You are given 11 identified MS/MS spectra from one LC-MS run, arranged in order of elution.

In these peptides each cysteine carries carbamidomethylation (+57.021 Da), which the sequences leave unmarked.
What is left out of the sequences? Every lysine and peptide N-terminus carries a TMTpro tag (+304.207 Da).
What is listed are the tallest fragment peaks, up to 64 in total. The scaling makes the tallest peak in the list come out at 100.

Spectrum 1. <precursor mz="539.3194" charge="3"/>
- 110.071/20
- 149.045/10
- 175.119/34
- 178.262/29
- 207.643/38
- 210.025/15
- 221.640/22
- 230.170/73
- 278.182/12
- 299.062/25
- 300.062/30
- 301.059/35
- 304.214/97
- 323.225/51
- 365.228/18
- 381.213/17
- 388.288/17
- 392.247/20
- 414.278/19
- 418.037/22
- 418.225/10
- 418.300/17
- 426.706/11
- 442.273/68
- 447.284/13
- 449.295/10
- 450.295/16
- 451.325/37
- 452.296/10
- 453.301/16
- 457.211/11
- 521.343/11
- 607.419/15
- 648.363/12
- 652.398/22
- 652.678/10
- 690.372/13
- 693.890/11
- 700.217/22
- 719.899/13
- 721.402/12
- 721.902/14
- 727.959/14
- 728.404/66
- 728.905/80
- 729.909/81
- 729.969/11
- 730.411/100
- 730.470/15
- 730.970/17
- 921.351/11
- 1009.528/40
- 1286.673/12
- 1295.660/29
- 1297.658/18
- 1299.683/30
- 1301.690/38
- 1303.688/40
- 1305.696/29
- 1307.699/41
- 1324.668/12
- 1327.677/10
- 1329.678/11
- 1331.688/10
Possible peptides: {"SFINQDKR": "85%", "something else": "15%"}
Chemical formula: C59[13C]14H120N16[15N]4O20; Intensity explained: 13%; Backbone bonds with an ion: 4 of 7; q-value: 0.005; Protein: Hsp90 co-chaperone Cdc37-like 1 (Cdc37l1, Q9CZP7)
Explained peaks: y1 175.12, y2 607.42, y2++ 304.21, b1 392.25, b3 652.40, b6 1009.53

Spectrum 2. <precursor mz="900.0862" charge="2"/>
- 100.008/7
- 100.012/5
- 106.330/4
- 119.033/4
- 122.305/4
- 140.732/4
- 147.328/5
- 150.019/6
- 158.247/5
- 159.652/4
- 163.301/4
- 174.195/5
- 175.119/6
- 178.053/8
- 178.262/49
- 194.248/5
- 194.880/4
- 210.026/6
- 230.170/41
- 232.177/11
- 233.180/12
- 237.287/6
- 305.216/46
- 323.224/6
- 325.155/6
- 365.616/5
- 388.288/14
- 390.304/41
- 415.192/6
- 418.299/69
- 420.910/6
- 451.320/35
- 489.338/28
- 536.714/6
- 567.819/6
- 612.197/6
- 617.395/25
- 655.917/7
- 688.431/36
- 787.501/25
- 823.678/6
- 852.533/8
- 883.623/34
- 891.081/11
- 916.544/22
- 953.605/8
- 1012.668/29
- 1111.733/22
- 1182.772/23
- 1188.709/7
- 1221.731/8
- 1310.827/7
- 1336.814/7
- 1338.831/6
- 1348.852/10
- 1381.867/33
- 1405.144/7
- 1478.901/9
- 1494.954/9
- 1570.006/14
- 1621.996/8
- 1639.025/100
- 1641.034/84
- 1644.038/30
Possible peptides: {"IAQAVEKK": "99%"}
Chemical formula: C63[13C]21H146N14[15N]6O21; Intensity explained: 47%; Backbone bonds with an ion: 7 of 7; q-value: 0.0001; Protein: Beta-enolase (Eno3, P21550)
Explained peaks: y1 451.32, y2 883.62, y3 1012.67, y4 1111.73, y5 1182.77, y6 1310.83, y6++ 655.92, y7 1381.87, b1 418.30, b2 489.34, b3 617.40, b4 688.43, b5 787.50, b6 916.54, b7 1348.85, a1 390.30, precursor-H2O++ 891.08, tag ion 305.22

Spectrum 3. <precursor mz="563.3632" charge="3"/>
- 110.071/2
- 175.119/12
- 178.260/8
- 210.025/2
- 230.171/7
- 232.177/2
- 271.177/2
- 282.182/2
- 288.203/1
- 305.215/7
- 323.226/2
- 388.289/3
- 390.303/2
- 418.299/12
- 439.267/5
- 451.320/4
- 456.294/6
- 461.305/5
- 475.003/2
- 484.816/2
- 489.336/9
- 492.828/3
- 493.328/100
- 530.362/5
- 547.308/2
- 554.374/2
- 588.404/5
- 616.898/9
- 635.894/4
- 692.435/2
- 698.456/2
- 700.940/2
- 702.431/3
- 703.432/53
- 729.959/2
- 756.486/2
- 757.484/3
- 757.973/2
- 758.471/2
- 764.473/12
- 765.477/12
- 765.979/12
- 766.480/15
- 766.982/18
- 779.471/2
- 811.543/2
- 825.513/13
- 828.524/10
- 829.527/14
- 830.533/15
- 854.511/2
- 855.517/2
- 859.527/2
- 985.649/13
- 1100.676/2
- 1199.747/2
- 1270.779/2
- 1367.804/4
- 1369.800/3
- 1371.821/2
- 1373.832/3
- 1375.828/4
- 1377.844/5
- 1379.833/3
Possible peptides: {"LAVDPKPAIR": "99%"}
Chemical formula: C65[13C]14H136N16[15N]4O19; Intensity explained: 56%; Backbone bonds with an ion: 7 of 9; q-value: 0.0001; Protein: Nondiscriminating glutamyl-tRNA synthetase EARS2, mitochondrial (Ears2, Q9CXJ1)
Explained peaks: y1 175.12, y2 288.20, y4 456.29, y6 985.65, y6++ 493.33, y7 1100.68, y8 1199.75, y9 1270.78, y9++ 635.89, b1 418.30, b2 489.34, b3 588.40, b4 703.43, b6++ 616.90, b8++ 700.94, b9++ 757.48, y2-NH3 271.18, y4-NH3 439.27, y6-NH3++ 484.82, b8-NH3++ 692.44, a1 390.30, PAI internal 282.18, PK internal 530.36, PKPA internal 698.46, tag ion 305.22

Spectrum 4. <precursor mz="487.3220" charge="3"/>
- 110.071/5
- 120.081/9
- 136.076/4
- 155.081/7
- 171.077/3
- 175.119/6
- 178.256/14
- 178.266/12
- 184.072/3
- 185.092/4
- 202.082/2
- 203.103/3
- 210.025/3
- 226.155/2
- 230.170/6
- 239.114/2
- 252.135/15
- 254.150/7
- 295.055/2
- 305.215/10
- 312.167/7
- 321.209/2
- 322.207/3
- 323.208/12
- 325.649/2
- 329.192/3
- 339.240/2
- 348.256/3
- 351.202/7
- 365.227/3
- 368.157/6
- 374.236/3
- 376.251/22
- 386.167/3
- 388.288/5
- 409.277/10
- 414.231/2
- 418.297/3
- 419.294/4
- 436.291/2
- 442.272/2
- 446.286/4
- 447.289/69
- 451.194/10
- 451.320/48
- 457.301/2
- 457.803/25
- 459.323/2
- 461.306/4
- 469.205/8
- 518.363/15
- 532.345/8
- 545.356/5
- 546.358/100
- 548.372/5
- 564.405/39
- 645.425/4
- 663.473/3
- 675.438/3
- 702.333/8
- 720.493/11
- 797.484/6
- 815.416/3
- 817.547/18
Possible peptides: {"AAVPPGVLK": "99%"}
Chemical formula: C56[13C]14H120N12[15N]4O16; Intensity explained: 67%; Backbone bonds with an ion: 8 of 8; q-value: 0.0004; Protein: Ras-interacting protein 1 (Rasip1, Q3U0S6)
Explained peaks: y1 451.32, y2 564.41, y3 663.47, y4 720.49, y5 817.55, y5++ 409.28, y6++ 457.80, b1 376.25, b2 447.29, b3 546.36, b6 797.48, a1 348.26, a2 419.29, a3 518.36, PG internal 155.08, PPG internal 252.14, PGV internal 254.15, VPPG internal 351.20, tag ion 305.22
Probably mixed in: GVALIFNHER [z=3] - y1 175.12, b2 461.31, b3 532.35, b4 645.43, y5 702.33, y6 815.42

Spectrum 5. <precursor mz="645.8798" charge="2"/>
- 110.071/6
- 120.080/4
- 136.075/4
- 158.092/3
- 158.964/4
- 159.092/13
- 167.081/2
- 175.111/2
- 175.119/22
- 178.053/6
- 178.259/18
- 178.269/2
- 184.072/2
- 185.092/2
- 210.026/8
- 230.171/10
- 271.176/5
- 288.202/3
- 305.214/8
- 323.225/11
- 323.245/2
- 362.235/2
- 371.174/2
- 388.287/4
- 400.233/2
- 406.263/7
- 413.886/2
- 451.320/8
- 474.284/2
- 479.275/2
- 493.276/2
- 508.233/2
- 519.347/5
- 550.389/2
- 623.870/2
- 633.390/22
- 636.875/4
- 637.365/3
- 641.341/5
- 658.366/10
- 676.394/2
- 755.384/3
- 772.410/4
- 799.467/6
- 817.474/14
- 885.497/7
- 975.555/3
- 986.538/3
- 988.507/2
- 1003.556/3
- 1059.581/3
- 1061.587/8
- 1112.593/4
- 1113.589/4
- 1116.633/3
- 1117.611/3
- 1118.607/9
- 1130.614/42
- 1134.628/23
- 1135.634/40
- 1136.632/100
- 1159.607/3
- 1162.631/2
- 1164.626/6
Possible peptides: {"TLNPSWLR": "99%"}
Chemical formula: C53[13C]7H96N14[15N]2O15; Intensity explained: 30%; Backbone bonds with an ion: 6 of 7; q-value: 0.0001; Protein: Mitochondrial potassium channel ATP-binding subunit (Abcb8, Q9CXJ4)
Explained peaks: y1 175.12, y2 288.20, y3 474.28, y5 658.37, y6 772.41, y7 885.50, b1 406.26, b2 519.35, b3 633.39, b5 817.47, b6 1003.56, b7 1116.63, y1-NH3 158.09, y2-NH3 271.18, y5-NH3 641.34, y6-NH3 755.38, b5-H2O 799.47, a6 975.56, precursor-H2O++ 636.88, precursor-NH3++ 637.37, PSW internal 371.17, Imm-W 159.09, tag ion 305.21

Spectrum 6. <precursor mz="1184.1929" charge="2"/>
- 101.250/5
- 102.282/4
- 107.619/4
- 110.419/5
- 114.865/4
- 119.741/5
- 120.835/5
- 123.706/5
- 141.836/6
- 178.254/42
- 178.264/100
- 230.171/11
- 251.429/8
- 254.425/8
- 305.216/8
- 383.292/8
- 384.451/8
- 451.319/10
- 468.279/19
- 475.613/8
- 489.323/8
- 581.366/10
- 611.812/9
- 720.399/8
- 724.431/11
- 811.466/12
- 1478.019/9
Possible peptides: {"YLVSKEEVSWSK": "90%"}
Chemical formula: C91[13C]21H178N18[15N]6O30; Intensity explained: 20%; Backbone bonds with an ion: 5 of 11; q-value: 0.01; Protein: Titin (Ttn, A2ASS6)
Explained peaks: y1 451.32, y3 724.43, y4 811.47, b1 468.28, b2 581.37, tag ion 305.22

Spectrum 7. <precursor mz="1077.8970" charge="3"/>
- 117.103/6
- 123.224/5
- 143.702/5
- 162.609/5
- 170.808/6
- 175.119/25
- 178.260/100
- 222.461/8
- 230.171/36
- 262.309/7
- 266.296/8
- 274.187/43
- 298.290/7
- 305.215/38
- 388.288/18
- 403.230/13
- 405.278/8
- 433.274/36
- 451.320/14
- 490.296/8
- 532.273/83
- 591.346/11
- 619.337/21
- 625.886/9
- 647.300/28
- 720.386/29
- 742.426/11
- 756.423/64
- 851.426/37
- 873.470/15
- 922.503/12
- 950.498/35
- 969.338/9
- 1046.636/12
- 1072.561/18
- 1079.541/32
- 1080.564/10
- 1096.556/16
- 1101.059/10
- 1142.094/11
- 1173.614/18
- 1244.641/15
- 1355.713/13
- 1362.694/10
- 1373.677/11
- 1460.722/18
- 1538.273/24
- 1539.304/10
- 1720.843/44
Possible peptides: {"QGETMVEKPYSEATAQLIDEEVR": "99%"}
Chemical formula: C127[13C]14H229N31[15N]4O48S; Intensity explained: 65%; Backbone bonds with an ion: 18 of 22; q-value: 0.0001; Protein: Mitochondrial inner membrane m-AAA protease component AFG3L1 (Afg3l1, Q920A7)
Explained peaks: y1 175.12, y2 274.19, y3 403.23, y4 532.27, y5 647.30, y7 873.47, y9 1072.56, y10 1173.61, y11 1244.64, y13 1460.72, y15 1720.84, b1 433.27, b2 490.30, b3 619.34, b4 720.39, b5 851.43, b6 950.50, b7 1079.54, b8++ 756.42, b14++ 1080.56, y21-H2O++ 1362.69, a1 405.28, a3 591.35, a6 922.50, tag ion 305.22

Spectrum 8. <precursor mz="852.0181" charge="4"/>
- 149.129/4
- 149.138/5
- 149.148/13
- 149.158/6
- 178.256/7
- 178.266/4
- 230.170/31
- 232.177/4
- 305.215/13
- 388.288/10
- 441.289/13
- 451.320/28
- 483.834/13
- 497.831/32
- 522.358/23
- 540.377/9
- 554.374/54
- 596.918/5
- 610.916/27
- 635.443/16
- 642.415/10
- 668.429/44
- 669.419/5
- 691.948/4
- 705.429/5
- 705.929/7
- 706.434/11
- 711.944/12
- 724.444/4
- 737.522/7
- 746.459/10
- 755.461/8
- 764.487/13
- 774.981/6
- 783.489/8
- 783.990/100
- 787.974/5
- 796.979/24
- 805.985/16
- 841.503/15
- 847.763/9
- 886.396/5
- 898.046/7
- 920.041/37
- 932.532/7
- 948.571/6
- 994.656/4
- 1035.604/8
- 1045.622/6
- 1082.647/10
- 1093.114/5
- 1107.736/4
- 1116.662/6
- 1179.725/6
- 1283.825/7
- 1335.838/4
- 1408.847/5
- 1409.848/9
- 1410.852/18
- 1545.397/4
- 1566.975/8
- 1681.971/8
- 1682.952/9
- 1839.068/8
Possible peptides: {"KGSLLIDSSTIDPSVSKELAK": "99%"}
Chemical formula: C127[13C]28H266N28[15N]8O46; Intensity explained: 69%; Backbone bonds with an ion: 17 of 20; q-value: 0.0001; Protein: 3-hydroxyisobutyrate dehydrogenase, mitochondrial (Hibadh, Q99L13)
Explained peaks: y1 451.32, y2 522.36, y3 635.44, y4 764.49, y6 1283.83, y6++ 642.42, y7++ 691.95, y9 1566.98, y9++ 783.99, y10++ 841.50, y11++ 898.05, y12++ 948.57, y14++ 1035.60, y15++ 1093.11, b1 737.52, b3++ 441.29, b4 994.66, b4++ 497.83, b5 1107.74, b5++ 554.37, b6++ 610.92, b7++ 668.43, b8++ 711.94, b9++ 755.46, b10++ 805.99, b12 1839.07, b12++ 920.04, y9-H2O++ 774.98, b10-H2O++ 796.98, precursor-NH3++++ 847.76, PSVSKE internal 932.53, tag ion 305.22

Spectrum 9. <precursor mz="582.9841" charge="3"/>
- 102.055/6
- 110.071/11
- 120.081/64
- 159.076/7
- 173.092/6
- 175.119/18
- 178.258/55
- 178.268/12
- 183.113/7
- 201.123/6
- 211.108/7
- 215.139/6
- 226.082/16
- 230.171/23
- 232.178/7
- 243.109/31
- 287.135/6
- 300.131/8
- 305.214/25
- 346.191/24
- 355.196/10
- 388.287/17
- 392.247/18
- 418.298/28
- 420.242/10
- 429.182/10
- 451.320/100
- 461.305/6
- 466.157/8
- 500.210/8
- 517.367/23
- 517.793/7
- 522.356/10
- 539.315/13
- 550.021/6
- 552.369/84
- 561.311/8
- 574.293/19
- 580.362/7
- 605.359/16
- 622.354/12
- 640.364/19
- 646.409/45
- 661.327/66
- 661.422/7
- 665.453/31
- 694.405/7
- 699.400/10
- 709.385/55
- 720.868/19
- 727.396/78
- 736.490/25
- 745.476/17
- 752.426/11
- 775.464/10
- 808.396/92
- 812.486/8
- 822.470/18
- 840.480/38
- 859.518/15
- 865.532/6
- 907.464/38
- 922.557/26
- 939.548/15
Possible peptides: {"SFTSLVFSNGVER": "99%"}
Chemical formula: C72[13C]7H124N18[15N]2O24; Intensity explained: 44%; Backbone bonds with an ion: 9 of 12; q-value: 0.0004; Protein: Titin (Ttn, A2ASS6)
Explained peaks: y1 175.12, y5 574.29, y6 661.33, y7 808.40, y8 907.46, b1 392.25, b2 539.32, b3 640.36, b4 727.40, b5 840.48, b6 939.55, y2-NH3 287.14, b3-H2O 622.35, b4-H2O 709.39, b5-H2O 822.47, a4 699.40, a5 812.49, SL-H2O internal 183.11, SL internal 201.12, Imm-E 102.06, Imm-F 120.08, tag ion 305.21

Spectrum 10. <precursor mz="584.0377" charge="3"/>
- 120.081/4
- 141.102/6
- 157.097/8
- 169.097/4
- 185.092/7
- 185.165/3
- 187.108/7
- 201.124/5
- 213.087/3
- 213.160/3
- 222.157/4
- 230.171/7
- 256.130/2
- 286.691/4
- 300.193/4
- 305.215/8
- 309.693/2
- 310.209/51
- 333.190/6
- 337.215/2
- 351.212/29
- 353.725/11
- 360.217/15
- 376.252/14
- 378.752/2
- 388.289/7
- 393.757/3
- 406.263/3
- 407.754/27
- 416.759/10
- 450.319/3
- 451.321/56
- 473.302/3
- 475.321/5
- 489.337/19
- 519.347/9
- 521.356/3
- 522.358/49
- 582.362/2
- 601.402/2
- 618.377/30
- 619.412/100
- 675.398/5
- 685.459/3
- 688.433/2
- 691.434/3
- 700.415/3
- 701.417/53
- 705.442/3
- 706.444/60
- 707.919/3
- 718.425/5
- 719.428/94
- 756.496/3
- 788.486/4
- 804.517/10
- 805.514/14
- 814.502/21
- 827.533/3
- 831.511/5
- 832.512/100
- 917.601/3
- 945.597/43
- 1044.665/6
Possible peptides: {"AIETLLVSPAK": "99%"}
Chemical formula: C68[13C]14H142N14[15N]4O22; Intensity explained: 81%; Backbone bonds with an ion: 10 of 10; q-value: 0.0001; Protein: Nascent polypeptide-associated complex subunit alpha, muscle-specific form (Naca, P70670)
Explained peaks: y1 451.32, y2 522.36, y3 619.41, y3++ 310.21, y4 706.44, y4++ 353.73, y5 805.51, b1 376.25, b2 489.34, b3 618.38, b4 719.43, b5 832.51, b6 945.60, b7 1044.67, y3-H2O 601.40, y4-H2O 688.43, y5-NH3 788.49, b4-H2O 701.42, b5-H2O 814.50, a4 691.43, a5 804.52, a6 917.60, PA-CO internal 141.10, SP-CO internal 157.10, PA internal 169.10, SP internal 185.09, LV-CO internal 185.17, VS internal 187.11, LV internal 213.16, SPA internal 256.13, LVS internal 300.19, tag ion 305.22

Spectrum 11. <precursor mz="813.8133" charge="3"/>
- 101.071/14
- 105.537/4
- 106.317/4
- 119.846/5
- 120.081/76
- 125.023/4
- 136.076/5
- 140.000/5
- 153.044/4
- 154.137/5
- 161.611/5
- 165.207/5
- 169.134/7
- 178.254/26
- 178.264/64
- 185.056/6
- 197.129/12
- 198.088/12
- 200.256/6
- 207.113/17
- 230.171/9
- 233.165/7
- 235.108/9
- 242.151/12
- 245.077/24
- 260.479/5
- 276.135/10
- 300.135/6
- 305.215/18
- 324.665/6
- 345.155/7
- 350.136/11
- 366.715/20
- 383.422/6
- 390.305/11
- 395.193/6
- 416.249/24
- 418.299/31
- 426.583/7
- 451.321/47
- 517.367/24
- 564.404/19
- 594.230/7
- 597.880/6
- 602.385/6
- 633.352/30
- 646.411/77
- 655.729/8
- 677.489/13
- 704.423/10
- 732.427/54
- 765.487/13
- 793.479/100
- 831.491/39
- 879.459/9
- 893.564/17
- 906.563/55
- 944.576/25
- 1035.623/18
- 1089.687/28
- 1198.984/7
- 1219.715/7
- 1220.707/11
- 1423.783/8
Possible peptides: {"AGEAVVLFQMPVSELLK": "99%"}
Chemical formula: C100[13C]14H189N21[15N]4O30S; Intensity explained: 34%; Backbone bonds with an ion: 9 of 16; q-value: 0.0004; Protein: Beta-mannosidase (Manba, Q8K2I4)
Explained peaks: y1 451.32, y2 564.40, y3 677.49, y5 893.56, y7 1089.69, b4 633.35, b5 732.43, b6 831.49, b7 944.58, a5 704.42, Imm-Q 101.07, Imm-F 120.08, tag ion 305.22

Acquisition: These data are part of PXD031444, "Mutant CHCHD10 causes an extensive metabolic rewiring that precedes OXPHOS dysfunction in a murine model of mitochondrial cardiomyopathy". Species of origin: Mus musculus. Recorded for this sample: material: heart. The digestion used trypsin. Acquisition details: instrument Orbitrap Fusion Lumos, fragmentation HCD.